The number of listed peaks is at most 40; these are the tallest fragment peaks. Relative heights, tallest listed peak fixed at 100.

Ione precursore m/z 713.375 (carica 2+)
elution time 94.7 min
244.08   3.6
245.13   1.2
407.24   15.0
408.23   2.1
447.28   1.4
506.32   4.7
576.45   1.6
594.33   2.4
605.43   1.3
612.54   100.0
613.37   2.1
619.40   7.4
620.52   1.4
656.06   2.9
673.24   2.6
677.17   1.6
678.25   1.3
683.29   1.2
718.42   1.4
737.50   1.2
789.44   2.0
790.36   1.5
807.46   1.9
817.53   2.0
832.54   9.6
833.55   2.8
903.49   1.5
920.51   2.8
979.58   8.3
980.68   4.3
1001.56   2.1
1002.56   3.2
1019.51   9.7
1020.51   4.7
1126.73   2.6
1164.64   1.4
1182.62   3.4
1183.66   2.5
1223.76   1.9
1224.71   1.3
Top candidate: DSPFFNVIVYPK - 99%
Bonds covered: 9 of 11
What each peak is:
244.08   3.6 (y(2))
245.13   1.2 (?)
407.24   15.0 (y(3))
408.23   2.1 (y(3)+i)
447.28   1.4 (?)
506.32   4.7 (y(4))
576.45   1.6 (?)
594.33   2.4 (b(5))
605.43   1.3 (?)
612.54   100.0 (y(10)^2)
613.37   2.1 (?)
619.40   7.4 (y(5))
620.52   1.4 (y(5)+i)
656.06   2.9 (y(11)^2)
673.24   2.6 (?)
677.17   1.6 (?)
678.25   1.3 (?)
683.29   1.2 (?)
718.42   1.4 (?)
737.50   1.2 (?)
789.44   2.0 (b(7)-H2O)
790.36   1.5 (?)
807.46   1.9 (?)
817.53   2.0 (?)
832.54   9.6 (y(7))
833.55   2.8 (y(7)+i)
903.49   1.5 (b(8)-NH3)
920.51   2.8 (b(8))
979.58   8.3 (y(8))
980.68   4.3 (y(8)+i)
1001.56   2.1 (b(9)-H2O)
1002.56   3.2 (b(9)-NH3)
1019.51   9.7 (b(9))
1020.51   4.7 (b(9)+i)
1126.73   2.6 (y(9))
1164.64   1.4 (b(10)-H2O)
1182.62   3.4 (b(10))
1183.66   2.5 (b(10)+i)
1223.76   1.9 (?)
1224.71   1.3 (?)

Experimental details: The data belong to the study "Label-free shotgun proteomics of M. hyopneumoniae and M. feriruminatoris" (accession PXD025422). Organisms in this study: Mesomycoplasma hyopneumoniae 232 and Mycoplasma feriruminatoris. The sample: strain: 232; material: cells; medium: Hayflick medium without glucose with 0.5% sodium pyruvate; time: 48 h growth. Proteolytic enzyme: trypsin. Which instrument and fragmentation? LTQ Orbitrap Velos and CID. Low-resolution MS/MS; allow 0.5 m/z on fragment masses.